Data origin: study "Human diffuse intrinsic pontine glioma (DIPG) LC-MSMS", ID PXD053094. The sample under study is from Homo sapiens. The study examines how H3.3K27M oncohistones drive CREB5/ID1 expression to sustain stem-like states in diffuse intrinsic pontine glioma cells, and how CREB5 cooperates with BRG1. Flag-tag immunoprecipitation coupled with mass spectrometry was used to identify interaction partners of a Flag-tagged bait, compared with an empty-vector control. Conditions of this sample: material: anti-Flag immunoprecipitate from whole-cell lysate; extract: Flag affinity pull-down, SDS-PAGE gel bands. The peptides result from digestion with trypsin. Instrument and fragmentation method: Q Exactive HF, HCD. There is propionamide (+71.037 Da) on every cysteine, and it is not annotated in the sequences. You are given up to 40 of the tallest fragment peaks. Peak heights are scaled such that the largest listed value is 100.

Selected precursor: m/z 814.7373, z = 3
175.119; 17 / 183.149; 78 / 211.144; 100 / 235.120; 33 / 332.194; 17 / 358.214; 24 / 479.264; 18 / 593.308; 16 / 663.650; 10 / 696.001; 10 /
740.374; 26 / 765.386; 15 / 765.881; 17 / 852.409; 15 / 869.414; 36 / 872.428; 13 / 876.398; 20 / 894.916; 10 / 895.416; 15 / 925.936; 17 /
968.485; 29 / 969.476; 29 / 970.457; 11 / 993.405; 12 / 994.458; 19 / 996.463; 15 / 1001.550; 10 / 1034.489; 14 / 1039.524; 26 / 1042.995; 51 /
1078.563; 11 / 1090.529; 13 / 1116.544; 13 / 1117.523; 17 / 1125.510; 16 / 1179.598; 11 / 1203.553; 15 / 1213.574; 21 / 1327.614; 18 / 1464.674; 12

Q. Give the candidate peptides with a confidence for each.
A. {"PLFPHVLCHNCAVEFNFGQK": 0.99}

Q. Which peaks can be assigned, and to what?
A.
332.194 → y3
479.264 → y4
593.308 → y5
740.374 → y6
869.414 → y7
968.485 → y8
1039.524 → y9
1213.574 → y10
1327.614 → y11
1464.674 → y12
876.398 → y14^2+
925.936 → y15^2+
994.458 → y16^2+
1042.995 → y17^2+
1116.544 → y18^2+
211.144 → b2
358.214 → b3
1034.489 → y17-17^2+
183.149 → a2
235.120 → int. PH

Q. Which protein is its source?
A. Heterogeneous nuclear ribonucleoprotein U (HNRNPU, Q00839), residues 443 to 462.

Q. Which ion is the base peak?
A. What appears at m/z 211.144 is b2, namely the first 2 residues (PL), charge 1+.

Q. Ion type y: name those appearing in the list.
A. y3, y4, y5, y6, y7, y8, y9, y10, y11, y12, y14, y15, y16, y17 and y18.

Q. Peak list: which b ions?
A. b2 and b3.